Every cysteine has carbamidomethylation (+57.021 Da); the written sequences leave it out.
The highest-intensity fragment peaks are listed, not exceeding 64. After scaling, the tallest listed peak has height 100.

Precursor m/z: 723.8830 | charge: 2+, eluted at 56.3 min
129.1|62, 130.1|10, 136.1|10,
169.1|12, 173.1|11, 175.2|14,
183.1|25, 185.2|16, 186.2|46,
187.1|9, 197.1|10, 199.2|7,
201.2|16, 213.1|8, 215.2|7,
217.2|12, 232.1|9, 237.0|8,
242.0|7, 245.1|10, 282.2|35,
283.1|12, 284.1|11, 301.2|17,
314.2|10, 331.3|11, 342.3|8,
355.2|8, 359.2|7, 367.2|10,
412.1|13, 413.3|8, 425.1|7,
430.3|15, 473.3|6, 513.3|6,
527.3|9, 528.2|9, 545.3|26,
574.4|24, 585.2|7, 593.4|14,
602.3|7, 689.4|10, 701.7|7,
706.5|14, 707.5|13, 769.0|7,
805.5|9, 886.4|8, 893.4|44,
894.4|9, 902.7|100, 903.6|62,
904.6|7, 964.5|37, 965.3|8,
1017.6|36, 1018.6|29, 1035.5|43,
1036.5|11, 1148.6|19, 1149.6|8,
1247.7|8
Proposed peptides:
1) DEGKDPVLYVVGR: high
PTMs: none | Formula: C64H103N17O21 | Monoisotopic mass: 1445.7514 Da | Precursor error: +0.0 ppm | Protein's organism: Mycolicibacterium smegmatis
Ion assignments:
* 136.1 = Imm-Y
* 175.2 = y1+
* 215.2 = y2-NH3+
* 217.2 = a2+
* 245.1 = b2+
* 314.2 = y3-NH3+
* 331.3 = y3+
* 430.3 = b4+ or y4+
* 527.3 = b5-H2O+
* 528.2 = b5-NH3+
* 545.3 = b5+
* 593.4 = y5+
* 706.5 = y6+
* 805.5 = y7+
* 902.7 = y8+
* 903.6 = y8+ iso1
* 1017.6 = y9+
* 1018.6 = y9+ iso1

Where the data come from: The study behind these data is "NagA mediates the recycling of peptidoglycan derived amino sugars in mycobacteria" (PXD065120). The sample under study is from Mycolicibacterium smegmatis. Sample details: material: whole cells; medium: Middlebrook 7H9; time: mid-exponential phase (OD600 0.8); genotype: nagA deletion mutant. Protease for the digest: trypsin. MS used: Orbitrap Fusion. Expect fragment mass errors of up to 0.5 m/z.